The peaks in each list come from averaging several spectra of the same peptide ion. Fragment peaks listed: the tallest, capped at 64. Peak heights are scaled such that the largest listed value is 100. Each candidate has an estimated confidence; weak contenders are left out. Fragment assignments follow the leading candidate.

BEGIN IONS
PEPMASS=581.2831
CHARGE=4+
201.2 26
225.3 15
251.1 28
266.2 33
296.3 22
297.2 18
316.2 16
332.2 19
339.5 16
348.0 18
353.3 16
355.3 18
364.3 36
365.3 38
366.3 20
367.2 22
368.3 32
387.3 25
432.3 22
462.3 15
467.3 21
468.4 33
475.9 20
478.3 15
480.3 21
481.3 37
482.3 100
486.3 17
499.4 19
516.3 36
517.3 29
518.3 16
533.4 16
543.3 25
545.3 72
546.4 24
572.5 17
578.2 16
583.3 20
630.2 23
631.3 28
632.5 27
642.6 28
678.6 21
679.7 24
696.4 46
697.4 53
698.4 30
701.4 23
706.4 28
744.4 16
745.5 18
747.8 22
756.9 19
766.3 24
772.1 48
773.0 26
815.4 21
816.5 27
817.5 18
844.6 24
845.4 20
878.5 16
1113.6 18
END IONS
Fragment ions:
545.3	y4
696.4	y12++
706.4	b7
816.5	b8-H2O
201.2	a2
387.3	b4
543.3	b6
546.4	y4 M+1
701.4	y6
432.3	y3
817.5	b8-H2O M+1
486.3	b5
316.2	b3
Peptide candidates:
1. MPSAVGYQPTLAEEM[Oxidation]GVLQER: 99%
Mods: oxidation on M15
Elemental formula: C99H160N26O34S2
Species: Escherichia coli

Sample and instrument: Derived from Escherichia coli. Dissociation method: HCD. Fragment m/z values are accurate only to about 0.5.